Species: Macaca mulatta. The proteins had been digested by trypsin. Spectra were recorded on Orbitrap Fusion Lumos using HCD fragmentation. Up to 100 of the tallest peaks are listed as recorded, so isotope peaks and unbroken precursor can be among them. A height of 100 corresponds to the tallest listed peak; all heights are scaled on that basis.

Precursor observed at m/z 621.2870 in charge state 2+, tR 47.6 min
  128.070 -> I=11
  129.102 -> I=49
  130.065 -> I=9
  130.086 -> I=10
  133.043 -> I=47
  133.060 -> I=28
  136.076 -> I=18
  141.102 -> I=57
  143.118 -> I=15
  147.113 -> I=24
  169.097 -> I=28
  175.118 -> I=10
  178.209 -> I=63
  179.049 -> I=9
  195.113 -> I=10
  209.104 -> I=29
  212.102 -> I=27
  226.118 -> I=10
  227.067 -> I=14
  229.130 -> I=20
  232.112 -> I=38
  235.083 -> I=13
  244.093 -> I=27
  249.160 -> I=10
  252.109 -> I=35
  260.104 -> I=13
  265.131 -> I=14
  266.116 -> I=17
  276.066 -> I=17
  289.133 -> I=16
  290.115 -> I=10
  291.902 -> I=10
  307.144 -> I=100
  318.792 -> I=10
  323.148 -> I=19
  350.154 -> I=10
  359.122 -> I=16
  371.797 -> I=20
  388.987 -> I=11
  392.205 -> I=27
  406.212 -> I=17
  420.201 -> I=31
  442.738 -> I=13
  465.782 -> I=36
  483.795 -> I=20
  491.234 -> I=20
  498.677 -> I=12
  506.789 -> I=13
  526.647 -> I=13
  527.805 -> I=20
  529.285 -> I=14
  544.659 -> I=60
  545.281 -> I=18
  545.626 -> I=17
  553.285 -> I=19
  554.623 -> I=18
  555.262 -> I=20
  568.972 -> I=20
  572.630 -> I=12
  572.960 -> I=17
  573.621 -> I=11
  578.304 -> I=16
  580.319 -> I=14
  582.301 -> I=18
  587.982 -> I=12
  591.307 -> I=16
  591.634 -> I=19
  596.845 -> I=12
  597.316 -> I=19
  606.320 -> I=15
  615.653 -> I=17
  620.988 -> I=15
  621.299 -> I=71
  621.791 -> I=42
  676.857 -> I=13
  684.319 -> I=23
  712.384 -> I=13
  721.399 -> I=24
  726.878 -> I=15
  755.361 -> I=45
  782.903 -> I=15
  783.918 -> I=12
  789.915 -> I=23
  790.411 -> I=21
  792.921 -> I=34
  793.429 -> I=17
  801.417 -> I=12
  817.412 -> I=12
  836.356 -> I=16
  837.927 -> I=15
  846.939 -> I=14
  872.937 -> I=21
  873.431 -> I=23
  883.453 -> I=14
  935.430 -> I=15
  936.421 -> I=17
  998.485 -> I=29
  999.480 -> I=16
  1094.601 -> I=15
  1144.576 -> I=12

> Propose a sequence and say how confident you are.
#1 DQDKAMFVC[+57.0215]K 99%

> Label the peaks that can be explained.
129.102 → y1-H2O
130.086 → y1-NH3
133.043 → imm. C(cam)
147.113 → y1
227.067 → b2-NH3
244.093 → b2
289.133 → y2-H2O
290.115 → y2-NH3
307.144 → y2
350.154 → AMF internal
359.122 → b3
406.212 → y3
491.234 → y8-NH3++
553.285 → y4
555.262 → y9-NH3++
684.319 → y5
755.361 → y6
836.356 → b7
883.453 → y7
935.430 → b8
998.485 → y8
999.480 → y8 iso1